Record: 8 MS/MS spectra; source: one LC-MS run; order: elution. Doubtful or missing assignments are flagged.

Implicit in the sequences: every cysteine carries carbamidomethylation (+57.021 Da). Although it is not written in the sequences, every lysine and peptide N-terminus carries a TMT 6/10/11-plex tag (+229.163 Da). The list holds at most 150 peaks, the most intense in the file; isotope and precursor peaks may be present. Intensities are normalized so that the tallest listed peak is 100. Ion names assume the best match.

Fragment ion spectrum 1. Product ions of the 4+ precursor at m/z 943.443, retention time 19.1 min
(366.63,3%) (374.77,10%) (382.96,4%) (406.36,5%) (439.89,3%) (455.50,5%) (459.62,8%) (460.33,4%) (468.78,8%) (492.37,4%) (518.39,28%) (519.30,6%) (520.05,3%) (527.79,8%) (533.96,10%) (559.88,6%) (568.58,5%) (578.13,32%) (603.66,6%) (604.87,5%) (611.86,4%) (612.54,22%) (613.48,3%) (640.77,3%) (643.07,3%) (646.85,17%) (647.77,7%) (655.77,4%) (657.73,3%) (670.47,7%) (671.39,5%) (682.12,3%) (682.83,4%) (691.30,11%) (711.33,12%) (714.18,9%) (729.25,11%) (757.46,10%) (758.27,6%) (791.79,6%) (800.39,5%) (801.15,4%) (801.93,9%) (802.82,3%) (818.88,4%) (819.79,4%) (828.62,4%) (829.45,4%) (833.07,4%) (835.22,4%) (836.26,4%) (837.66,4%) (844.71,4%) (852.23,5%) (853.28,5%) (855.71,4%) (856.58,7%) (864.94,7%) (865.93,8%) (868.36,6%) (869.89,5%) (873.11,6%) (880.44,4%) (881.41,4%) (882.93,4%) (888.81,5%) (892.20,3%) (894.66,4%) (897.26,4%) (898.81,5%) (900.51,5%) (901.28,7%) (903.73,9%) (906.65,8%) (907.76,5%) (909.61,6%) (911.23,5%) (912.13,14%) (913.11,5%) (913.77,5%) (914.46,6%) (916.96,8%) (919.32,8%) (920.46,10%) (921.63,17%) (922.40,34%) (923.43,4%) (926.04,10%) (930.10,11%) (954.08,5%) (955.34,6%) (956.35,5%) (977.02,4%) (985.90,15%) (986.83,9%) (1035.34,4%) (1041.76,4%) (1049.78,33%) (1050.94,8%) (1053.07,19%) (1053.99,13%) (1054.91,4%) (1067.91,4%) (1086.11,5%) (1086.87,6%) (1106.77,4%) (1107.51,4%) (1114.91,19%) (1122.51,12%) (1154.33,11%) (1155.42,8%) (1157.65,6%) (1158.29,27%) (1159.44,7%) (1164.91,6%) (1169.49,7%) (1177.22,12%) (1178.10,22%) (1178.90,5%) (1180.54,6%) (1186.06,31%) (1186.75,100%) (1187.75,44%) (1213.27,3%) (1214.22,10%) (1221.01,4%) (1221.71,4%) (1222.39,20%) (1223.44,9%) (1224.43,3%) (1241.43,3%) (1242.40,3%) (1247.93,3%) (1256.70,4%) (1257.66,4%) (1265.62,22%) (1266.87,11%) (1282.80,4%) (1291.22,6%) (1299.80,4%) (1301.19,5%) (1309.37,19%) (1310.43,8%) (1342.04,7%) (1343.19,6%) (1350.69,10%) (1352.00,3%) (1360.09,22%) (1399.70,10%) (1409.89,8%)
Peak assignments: y8 2+ = 533.96 | y13 2+ = 757.46 | y16 2+ +NQS = 922.40 | y17 2+ +Q = 985.90 | y18 2+ +Q = 1049.78 | y19 2+ +E = 1114.91 | y20 2+ +S = 1158.29 | y21 2+ +G = 1186.75 | y22 2+ +A = 1222.39 | y24 2+ +SS = 1309.37 | y25 2+ +T = 1360.09 | b10 2+ = 578.13 | b13 +SSA = 1399.70 | y23 2+ or y10-NH3 = 1265.62
Leading candidate: SSSTSSSTVTSSAGSEQQNQSSSGSESTDKGSSR
Chance of being right: 99%
Alternative assignments: none

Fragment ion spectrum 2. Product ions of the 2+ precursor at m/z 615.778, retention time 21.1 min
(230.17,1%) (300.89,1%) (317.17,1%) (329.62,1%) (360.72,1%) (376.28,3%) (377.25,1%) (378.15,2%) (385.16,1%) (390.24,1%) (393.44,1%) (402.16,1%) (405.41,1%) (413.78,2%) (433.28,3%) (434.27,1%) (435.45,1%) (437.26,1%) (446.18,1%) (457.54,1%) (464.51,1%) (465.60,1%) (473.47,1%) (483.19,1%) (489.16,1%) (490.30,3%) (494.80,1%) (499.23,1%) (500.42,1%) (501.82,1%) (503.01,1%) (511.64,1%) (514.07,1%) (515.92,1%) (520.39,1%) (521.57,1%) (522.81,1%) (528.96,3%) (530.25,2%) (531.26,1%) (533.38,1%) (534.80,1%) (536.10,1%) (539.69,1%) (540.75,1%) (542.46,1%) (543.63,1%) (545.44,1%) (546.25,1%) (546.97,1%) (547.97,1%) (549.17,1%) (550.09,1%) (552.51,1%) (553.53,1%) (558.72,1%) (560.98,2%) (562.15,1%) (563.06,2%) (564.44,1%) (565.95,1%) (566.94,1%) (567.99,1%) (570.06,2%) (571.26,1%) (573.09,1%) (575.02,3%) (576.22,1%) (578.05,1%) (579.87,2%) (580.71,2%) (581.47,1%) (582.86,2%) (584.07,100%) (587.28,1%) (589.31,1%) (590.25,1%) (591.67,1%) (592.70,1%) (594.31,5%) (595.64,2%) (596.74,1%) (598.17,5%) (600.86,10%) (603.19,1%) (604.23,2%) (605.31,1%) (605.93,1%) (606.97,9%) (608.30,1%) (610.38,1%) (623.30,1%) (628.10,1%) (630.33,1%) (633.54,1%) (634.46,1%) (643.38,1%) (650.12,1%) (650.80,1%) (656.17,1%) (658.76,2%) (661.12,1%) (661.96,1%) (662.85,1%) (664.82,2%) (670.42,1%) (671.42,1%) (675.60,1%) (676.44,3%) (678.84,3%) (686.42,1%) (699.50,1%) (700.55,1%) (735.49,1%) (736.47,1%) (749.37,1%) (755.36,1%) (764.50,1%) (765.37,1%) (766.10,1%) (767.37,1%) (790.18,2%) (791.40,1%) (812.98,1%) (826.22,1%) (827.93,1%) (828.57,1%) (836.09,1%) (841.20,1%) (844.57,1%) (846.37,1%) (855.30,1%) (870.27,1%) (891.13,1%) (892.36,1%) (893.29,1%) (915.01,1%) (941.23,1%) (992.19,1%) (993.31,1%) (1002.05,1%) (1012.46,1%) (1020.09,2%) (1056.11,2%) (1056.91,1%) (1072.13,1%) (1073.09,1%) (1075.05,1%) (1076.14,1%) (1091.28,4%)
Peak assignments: precursor-H2O 2+ = 606.97
Leading candidate: SMM[Oxidation]SMGADR
Chance of being right: 50%
Alternative assignments: SM[Oxidation]MSMGADR, 30%; SMMSM[Oxidation]GADR, 10%

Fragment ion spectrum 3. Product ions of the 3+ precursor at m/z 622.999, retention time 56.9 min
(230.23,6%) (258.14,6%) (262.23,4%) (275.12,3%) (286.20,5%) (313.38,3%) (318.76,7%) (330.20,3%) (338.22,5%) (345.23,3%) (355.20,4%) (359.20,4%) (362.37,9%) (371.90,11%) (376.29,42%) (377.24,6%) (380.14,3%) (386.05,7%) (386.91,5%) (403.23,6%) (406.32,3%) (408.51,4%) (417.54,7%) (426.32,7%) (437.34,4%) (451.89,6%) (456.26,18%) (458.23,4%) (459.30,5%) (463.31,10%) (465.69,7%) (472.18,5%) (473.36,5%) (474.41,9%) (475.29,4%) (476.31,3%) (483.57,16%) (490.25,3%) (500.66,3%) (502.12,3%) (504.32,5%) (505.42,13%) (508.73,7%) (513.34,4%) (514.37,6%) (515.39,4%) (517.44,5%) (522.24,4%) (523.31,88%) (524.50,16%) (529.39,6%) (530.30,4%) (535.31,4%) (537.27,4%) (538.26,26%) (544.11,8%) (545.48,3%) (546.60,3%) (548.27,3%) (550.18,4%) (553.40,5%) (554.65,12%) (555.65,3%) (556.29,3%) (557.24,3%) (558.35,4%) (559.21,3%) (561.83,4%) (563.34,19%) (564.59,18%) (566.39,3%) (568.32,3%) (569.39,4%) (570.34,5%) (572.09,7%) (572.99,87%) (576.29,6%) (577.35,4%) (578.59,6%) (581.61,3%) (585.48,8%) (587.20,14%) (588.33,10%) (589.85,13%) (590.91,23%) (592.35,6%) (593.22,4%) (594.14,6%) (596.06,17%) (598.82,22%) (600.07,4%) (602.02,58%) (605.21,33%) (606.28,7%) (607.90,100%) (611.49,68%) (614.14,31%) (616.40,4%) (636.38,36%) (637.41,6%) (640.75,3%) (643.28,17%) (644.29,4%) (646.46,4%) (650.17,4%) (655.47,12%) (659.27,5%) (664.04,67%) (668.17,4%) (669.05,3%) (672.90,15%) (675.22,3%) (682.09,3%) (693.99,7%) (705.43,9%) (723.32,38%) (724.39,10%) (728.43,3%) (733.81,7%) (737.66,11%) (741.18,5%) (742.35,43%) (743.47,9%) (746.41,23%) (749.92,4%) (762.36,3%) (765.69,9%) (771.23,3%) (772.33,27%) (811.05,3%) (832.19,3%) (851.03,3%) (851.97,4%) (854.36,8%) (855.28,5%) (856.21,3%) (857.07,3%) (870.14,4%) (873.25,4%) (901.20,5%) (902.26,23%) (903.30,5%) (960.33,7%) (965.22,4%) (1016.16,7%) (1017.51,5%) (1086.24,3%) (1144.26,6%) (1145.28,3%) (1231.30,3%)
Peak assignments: y1 +K = 376.29 | y2 +M[Oxidation] = 523.31 | y3 +L = 636.38 | y4 +S = 723.32 | y4 2+ = 362.37 | y6 2+ +NQ = 483.57 | y7 2+ +C = 563.34 | b2 +EV = 458.23 | b3 +A = 529.39 | b4 +N = 643.28 | b5 +V = 742.35 | b6 +C = 902.26 | b8 2+ +NQ = 572.99 | b10 2+ +SL = 672.90 | y6-H2O 2+ = 474.41 | b10-H2O 2+ = 664.04 | y10 2+ or y4-H2O = 705.43 | y1 isotope = 377.24 | y2 isotope = 524.50 | y3 isotope = 637.41 | b4 isotope = 644.29 | b5 isotope = 743.47 | b6 isotope = 903.30
Leading candidate: EVANVCNQSLM[Oxidation]K
Chance of being right: 99%
Alternative assignments: none

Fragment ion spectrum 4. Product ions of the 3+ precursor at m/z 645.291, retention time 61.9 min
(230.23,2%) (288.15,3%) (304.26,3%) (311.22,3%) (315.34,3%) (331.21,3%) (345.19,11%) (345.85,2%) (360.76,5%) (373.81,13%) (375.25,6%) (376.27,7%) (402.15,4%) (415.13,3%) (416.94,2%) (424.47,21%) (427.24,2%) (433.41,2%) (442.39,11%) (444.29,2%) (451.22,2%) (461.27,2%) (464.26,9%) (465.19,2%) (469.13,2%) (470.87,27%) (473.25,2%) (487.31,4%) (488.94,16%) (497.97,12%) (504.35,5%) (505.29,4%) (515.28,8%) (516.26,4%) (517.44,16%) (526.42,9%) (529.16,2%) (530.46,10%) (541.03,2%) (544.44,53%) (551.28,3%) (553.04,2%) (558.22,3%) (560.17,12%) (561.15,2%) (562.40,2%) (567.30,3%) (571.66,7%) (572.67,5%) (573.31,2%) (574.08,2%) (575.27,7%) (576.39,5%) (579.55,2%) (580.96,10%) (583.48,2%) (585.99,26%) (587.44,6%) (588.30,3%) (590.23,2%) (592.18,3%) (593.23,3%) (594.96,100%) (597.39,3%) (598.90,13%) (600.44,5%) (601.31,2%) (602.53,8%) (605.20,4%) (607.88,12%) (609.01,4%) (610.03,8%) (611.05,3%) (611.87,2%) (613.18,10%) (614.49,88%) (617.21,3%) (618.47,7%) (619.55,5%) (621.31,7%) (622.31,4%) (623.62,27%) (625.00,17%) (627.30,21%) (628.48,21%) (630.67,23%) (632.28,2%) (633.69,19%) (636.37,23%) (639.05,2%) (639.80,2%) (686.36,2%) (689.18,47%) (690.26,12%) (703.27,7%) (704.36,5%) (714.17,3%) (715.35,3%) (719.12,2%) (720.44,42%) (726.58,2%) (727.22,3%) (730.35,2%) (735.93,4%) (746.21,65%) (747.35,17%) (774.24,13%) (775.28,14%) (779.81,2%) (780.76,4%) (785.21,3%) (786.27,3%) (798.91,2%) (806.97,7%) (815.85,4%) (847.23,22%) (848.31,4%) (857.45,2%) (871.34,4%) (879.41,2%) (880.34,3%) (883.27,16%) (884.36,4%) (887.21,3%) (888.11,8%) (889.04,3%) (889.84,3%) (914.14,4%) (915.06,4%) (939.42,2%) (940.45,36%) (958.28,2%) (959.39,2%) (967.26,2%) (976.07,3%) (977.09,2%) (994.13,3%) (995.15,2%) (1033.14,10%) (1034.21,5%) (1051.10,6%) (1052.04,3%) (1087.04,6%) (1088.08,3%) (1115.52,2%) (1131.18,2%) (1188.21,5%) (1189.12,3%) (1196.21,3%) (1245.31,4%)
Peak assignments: y4 = 592.18 | y5 +P = 689.18 | y5 2+ = 345.19 | y6 +G = 746.21 | y6 2+ = 373.81 | y7 +T = 847.23 | y7 2+ = 424.47 | y8 2+ +F = 497.97 | y9 2+ +G = 526.42 | y10 2+ +Y = 607.88 | b5 = 883.27 | b6 +G = 940.45 | b7 2+ +F = 544.44 | b8 2+ +T = 594.96 | b9 2+ +G = 623.62 | y10-H2O 2+ = 598.90 | b9-H2O 2+ = 614.49 | y5 isotope = 690.26 | y6 isotope = 747.35 | y7 isotope = 848.31 | b5 isotope = 884.36
Leading candidate: CACVYGFTGPQCER
Chance of being right: 99%
Alternative assignments: none

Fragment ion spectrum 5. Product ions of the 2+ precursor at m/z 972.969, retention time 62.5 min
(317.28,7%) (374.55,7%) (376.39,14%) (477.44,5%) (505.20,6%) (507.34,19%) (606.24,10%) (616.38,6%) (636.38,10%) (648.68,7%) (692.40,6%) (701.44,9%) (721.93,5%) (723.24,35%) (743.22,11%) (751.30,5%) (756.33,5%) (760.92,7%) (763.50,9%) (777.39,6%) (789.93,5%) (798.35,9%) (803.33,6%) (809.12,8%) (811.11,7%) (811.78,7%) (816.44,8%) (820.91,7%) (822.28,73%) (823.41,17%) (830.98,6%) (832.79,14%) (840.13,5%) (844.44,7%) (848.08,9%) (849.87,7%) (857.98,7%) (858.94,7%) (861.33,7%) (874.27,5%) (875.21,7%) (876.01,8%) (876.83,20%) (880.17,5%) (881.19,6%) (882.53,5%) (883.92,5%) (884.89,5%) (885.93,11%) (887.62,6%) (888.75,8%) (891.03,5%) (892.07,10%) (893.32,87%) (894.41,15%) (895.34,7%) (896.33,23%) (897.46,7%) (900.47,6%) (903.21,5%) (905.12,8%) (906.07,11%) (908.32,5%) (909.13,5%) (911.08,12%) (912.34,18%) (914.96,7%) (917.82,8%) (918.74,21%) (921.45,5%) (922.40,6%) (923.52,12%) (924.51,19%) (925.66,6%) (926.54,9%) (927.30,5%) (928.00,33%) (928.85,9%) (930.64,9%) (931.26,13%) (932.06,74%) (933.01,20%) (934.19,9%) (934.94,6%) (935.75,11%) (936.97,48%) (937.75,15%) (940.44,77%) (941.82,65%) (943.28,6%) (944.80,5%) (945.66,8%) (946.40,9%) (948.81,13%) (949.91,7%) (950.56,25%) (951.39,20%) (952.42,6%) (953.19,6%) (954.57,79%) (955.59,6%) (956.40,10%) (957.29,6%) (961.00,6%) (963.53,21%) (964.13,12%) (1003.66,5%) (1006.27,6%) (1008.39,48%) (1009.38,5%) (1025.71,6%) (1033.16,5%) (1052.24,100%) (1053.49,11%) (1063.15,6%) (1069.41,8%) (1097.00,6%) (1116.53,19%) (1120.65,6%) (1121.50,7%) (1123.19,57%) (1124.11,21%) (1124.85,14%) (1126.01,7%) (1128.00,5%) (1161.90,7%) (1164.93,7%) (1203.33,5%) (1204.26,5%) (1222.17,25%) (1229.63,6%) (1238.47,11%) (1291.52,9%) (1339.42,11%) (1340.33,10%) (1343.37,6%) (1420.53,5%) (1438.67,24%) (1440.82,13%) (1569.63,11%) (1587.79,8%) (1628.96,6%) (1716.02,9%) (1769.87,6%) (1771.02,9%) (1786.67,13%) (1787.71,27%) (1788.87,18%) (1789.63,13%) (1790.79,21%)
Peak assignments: y2 +MK = 507.34 | y3 +E = 636.38 | y4 +S = 723.24 | y6 +AV = 893.32 | y7 +D = 1008.39 | y9 +DD = 1238.47 | y10 +T = 1339.42 | b3 +SGM = 505.20 | b4 +T = 606.24 | b7 +TDD = 936.97 | b8 +D = 1052.24 | b13 = 1569.63 | b11-H2O = 1291.52 | b12-H2O = 1420.53 | y5 or b6 = 822.28 | y8 or b9 = 1123.19 | precursor-H2O 2+ = 964.13 | y6 isotope = 894.41 | y7 isotope = 1009.38 | y10 isotope = 1340.33
Leading candidate: SGMTTDDDAVSEMK
Chance of being right: 99%
Alternative assignments: none

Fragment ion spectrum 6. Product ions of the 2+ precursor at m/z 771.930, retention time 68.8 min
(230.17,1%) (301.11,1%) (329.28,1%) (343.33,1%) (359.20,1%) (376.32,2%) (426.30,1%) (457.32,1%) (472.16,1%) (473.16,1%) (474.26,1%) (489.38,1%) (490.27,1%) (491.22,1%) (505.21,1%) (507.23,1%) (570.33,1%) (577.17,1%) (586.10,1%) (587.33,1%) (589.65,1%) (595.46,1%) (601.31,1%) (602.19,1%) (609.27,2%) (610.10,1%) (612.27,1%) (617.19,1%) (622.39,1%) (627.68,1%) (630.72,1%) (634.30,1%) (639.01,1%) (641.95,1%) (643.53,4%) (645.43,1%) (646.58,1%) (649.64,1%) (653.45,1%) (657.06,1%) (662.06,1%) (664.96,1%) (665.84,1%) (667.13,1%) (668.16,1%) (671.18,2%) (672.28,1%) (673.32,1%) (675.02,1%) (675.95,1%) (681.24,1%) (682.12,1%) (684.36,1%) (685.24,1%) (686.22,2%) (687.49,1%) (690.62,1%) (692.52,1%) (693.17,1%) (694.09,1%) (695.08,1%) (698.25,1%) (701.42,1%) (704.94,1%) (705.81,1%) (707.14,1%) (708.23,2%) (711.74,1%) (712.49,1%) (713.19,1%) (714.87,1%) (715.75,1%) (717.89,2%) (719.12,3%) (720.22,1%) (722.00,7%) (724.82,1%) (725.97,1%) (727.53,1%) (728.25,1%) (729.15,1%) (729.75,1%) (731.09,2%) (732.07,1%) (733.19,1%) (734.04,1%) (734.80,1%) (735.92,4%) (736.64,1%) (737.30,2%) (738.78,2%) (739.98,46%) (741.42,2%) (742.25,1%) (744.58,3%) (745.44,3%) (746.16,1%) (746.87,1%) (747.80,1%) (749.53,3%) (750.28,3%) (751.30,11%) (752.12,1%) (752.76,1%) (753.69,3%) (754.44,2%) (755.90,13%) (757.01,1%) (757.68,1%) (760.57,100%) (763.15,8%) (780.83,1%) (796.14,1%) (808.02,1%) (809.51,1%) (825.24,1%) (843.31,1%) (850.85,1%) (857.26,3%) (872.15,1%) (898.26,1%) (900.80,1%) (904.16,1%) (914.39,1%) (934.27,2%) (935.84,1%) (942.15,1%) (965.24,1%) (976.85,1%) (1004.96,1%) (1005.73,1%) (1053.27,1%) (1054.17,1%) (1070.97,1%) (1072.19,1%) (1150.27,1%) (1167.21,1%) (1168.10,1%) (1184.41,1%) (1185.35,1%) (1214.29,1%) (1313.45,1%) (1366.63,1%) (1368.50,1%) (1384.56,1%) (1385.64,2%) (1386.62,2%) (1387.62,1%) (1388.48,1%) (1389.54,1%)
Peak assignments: b6 = 857.26 | a4 = 643.53 | precursor-H2O 2+ = 763.15
Leading candidate: VQLTGEPVPM[Oxidation]AR
Chance of being right: 90%
Alternative assignments: none

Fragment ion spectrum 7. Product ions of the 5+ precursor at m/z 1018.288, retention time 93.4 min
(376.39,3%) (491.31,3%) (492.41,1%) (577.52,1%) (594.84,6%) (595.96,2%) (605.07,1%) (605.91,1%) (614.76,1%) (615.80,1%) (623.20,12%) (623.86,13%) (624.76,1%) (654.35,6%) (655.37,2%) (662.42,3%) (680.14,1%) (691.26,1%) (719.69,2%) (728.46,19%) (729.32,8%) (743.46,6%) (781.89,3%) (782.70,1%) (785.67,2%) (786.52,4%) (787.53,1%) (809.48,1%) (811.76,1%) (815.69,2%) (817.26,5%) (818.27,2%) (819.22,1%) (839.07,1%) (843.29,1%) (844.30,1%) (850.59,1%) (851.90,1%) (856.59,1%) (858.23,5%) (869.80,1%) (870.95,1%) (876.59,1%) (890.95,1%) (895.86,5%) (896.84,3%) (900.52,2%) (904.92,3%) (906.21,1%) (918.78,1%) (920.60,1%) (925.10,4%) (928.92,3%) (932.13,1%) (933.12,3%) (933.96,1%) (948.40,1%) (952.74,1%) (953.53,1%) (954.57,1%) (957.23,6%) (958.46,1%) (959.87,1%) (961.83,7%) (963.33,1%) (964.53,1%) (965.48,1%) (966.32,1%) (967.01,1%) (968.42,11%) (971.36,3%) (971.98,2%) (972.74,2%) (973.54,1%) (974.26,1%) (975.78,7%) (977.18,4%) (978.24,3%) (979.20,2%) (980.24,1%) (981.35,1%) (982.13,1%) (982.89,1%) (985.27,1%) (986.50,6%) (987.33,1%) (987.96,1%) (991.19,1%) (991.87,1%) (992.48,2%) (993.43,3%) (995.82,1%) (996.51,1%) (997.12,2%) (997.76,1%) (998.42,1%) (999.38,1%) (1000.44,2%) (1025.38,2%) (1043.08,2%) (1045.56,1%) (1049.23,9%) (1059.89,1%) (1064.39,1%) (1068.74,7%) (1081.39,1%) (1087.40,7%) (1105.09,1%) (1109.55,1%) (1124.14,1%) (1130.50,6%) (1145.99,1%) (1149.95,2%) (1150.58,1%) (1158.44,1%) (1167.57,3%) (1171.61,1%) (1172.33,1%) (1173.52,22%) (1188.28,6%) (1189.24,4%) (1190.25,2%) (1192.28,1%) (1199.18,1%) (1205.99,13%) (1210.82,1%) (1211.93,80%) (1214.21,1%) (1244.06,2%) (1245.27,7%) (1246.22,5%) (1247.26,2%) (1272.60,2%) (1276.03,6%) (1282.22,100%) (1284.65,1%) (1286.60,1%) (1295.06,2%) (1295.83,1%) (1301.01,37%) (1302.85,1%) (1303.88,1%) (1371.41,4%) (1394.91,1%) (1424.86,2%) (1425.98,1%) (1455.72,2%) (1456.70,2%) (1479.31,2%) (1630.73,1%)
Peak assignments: y2 +DK = 491.31 | y3 +Y = 654.35 | y4 +Y = 817.26 | y5 +C = 977.18 | y7 +PN = 1188.28 | y7 2+ = 594.84 | y8 +G = 1245.27 | y8 2+ = 623.20 | b21 3+ = 968.42 | b24 3+ +GNA = 1049.23 | b27 3+ +DEE = 1173.52 | b31 3+ = 1301.01 | b9 2+ or y10 2+ = 728.46 | y29 3+ or b28 3+ = 1211.93 | y2 isotope = 492.41 | y3 isotope = 655.37 | y4 isotope = 818.27 | y5 isotope = 978.24 | y7 isotope = 1189.24 | y8 isotope = 1246.22
Leading candidate: QEKPVNGEDKGDSGVDTQNSEGNADEEDPLGPNCYYDK
Chance of being right: 99%
Alternative assignments: none

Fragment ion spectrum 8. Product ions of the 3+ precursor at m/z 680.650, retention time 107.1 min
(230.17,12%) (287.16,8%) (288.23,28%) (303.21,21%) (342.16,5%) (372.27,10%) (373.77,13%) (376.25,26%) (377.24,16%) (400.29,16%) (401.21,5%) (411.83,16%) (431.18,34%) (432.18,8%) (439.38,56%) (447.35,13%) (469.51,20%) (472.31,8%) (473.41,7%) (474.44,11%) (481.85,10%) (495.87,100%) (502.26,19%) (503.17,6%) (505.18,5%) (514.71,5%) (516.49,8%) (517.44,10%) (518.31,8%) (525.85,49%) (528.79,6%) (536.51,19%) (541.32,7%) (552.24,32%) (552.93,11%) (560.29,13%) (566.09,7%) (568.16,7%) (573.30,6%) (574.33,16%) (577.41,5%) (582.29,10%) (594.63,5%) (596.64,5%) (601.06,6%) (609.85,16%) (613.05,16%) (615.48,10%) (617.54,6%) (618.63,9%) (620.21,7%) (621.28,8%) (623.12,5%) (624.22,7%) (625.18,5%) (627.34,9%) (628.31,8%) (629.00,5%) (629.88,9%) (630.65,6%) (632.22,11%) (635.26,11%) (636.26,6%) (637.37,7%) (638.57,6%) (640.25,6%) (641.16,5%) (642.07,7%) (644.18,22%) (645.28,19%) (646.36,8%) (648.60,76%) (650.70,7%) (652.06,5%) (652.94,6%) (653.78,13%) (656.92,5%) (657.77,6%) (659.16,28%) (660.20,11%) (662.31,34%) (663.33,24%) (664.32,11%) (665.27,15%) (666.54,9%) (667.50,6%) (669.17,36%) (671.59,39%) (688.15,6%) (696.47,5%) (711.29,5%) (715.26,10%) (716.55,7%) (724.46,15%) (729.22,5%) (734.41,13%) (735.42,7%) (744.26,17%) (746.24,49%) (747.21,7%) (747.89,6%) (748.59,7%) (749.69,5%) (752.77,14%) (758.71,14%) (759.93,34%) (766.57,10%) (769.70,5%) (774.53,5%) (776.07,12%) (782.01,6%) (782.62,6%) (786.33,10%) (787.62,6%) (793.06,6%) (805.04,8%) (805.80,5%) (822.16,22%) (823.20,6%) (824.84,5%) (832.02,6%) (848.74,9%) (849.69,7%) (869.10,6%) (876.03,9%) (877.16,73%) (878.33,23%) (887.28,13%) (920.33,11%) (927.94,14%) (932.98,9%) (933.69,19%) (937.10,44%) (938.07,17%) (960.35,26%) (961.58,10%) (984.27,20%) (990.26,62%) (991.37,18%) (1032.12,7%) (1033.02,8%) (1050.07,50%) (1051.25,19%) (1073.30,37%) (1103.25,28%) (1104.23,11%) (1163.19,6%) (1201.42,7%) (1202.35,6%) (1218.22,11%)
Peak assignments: y3 +QQR = 431.18 | y5 +CA = 662.31 | y6 +C = 822.16 | y7 +D = 937.10 | y8 +L = 1050.07 | y8 2+ = 525.85 | y9 +I = 1163.19 | y9 2+ = 582.29 | b3 +ELC = 632.22 | b4 +N = 746.24 | b5 +M = 877.16 | b6 +I = 990.26 | b7 +L = 1103.25 | b7 2+ = 552.24 | b8 2+ +D = 609.85 | y3 isotope = 432.18 | b4 isotope = 747.21 | y6 isotope = 823.20 | b5 isotope = 878.33 | y7 isotope = 938.07 | b6 isotope = 991.37 | y8 isotope = 1051.25 | b7 isotope = 1104.23
Leading candidate: ELCNMILDCCAQQR
Chance of being right: 99%
Alternative assignments: none

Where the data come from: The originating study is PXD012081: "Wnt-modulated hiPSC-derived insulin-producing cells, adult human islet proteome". Sample from Homo sapiens. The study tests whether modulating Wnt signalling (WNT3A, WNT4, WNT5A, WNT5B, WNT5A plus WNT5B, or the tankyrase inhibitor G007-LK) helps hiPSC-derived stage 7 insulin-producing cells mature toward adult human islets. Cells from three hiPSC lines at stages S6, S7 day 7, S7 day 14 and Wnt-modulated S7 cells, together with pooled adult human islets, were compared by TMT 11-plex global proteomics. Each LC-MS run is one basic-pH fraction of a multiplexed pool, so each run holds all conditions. Cells and islets lysed, FASP digestion, TMT 11-plex labelling, offline basic pH reversed-phase fractionation into 12 fractions; nanoLC (Accucore C18, 2.5 h gradient) on Orbitrap Fusion with multi-notch SPS-MS3 quantification. The sample: run type: fraction series; material: hiPSC-derived pancreatic endocrine cells and adult pancreatic islets (mixed in TMT pool); extract: basic pH reversed-phase peptide fraction. Proteolysis was carried out with trypsin. These are CID spectra acquired on Orbitrap Fusion. Low-resolution MS/MS; allow 0.5 m/z on fragment masses.